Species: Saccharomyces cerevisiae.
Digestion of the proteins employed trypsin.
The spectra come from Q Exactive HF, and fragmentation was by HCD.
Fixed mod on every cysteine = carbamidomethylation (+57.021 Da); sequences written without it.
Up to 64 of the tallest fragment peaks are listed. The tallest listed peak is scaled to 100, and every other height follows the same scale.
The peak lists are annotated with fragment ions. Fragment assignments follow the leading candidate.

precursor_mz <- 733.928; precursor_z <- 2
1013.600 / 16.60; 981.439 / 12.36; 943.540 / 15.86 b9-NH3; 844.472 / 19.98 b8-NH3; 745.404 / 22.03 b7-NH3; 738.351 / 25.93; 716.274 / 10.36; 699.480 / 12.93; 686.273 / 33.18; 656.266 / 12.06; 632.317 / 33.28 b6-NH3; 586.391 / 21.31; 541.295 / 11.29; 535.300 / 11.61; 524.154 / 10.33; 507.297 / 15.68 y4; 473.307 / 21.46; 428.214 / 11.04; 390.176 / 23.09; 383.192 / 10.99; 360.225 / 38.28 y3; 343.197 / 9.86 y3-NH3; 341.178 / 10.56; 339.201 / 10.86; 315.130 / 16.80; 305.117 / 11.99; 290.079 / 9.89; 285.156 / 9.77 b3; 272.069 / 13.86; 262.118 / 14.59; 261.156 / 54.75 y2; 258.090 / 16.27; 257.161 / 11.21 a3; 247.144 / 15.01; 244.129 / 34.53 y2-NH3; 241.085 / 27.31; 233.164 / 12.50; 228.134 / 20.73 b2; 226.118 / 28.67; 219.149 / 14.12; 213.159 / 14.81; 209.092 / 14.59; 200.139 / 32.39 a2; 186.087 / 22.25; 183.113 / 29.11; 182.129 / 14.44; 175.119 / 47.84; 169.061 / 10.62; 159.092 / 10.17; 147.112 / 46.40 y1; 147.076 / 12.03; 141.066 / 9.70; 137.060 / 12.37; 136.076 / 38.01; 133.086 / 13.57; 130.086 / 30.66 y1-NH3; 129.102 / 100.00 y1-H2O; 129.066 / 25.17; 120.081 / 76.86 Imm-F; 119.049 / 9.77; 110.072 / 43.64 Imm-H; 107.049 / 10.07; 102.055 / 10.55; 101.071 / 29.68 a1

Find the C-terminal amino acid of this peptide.
Lysine, K.

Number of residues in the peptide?
Its length is 13 residues.

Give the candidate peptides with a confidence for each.
QVGVQHIVVFVNK (confidence 0.99)

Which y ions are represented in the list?
y1, y2, y3 and y4.

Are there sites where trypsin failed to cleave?
There are none.

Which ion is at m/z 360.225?
m/z 360.225 is labelled y3, which refers to the last 3 residues (VNK), charge 1+.

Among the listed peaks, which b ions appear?
b2 and b3.